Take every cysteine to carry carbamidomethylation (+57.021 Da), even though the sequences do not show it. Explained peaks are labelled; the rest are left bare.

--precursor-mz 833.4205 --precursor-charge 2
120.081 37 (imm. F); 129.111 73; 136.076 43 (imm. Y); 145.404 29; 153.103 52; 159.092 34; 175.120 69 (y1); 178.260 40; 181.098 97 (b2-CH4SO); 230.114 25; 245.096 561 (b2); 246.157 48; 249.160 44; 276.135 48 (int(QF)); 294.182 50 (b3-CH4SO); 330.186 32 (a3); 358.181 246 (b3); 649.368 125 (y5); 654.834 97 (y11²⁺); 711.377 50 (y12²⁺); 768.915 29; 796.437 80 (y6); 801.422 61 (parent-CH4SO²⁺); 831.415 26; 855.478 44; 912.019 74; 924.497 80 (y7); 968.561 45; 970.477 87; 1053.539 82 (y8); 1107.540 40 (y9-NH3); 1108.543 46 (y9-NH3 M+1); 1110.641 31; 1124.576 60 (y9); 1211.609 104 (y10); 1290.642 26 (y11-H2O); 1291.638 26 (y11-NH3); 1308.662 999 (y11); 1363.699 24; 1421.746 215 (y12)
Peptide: PM(ox)LPSAEQFPYTLR, 99%
Modifications: oxidation on M2 | Molecular formula: C76H116N18O22S | Monoisotopic mass: 1664.8232 Da | Error: +1.9 ppm | Matched intensity: 82% | Bonds covered: 9 of 13 | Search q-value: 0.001 | Organism: Rhizobium etli | Stretches of unproven order: P1-M2, P10-L13

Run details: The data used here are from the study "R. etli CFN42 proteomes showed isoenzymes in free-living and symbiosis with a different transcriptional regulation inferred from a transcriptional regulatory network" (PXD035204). This one is from Rhizobium etli CFN 42. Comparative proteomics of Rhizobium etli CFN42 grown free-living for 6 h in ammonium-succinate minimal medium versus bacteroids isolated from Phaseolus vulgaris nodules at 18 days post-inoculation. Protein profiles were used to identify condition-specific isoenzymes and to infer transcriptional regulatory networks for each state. Experimental condition: strain: CFN42; material: free-living cells; setting: free-living culture; time: 6 h growth; medium: minimal medium with ammonium chloride and succinate. The proteins had been digested by trypsin. Fragmentation was carried out by HCD, with LTQ as the instrument.